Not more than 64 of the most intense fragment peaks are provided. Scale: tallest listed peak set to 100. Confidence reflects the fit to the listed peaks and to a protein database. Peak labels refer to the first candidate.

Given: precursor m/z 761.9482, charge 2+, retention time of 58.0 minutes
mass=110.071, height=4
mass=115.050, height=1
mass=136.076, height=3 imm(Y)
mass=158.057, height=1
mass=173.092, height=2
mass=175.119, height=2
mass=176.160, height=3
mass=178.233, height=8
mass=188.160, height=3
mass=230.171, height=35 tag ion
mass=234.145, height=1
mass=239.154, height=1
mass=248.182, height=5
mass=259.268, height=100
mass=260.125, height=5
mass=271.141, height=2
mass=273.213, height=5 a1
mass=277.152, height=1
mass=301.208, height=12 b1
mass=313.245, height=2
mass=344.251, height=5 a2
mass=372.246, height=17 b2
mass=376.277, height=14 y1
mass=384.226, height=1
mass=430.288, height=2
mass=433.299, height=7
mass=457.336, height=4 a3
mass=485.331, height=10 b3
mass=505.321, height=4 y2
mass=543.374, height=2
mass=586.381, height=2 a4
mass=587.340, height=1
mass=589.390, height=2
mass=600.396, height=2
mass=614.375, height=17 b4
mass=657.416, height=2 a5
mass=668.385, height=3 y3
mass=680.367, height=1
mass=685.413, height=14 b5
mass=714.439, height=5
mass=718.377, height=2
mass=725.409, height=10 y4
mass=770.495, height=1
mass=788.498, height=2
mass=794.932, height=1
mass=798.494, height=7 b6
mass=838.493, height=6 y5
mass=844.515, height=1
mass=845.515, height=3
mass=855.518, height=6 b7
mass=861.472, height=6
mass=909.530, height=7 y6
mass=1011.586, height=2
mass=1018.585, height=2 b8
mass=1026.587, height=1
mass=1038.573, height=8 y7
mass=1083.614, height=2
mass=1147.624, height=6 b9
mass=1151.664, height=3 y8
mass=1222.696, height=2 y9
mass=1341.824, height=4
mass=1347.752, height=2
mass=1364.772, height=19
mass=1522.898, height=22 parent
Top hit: [TMT6plex]-AAIEALGYEK[TMT6plex] - 99%
PTMs: a TMT 6/10/11-plex tag on the N-terminus and a TMT 6/10/11-plex tag on K10
Molecular formula: C64[13C]8H117N13[15N]2O20
Calculated monoisotopic mass: 1521.8808 Da
Error: +0.7 ppm
Explained intensity: 52%
Bonds covered: 9 of 9
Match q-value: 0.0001
Protein's organism: Bacillus subtilis
Measured neutral mass: 1521.882 Da
Residues whose order the peaks leave open: none

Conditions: Source organism: Bacillus subtilis PY79. Conditions of this sample: strain: PY79; material: mature spores; extract: high pH reversed-phase peptide fraction; fraction: 4. For digestion, trypsin was used. Spectrometer: Orbitrap Fusion.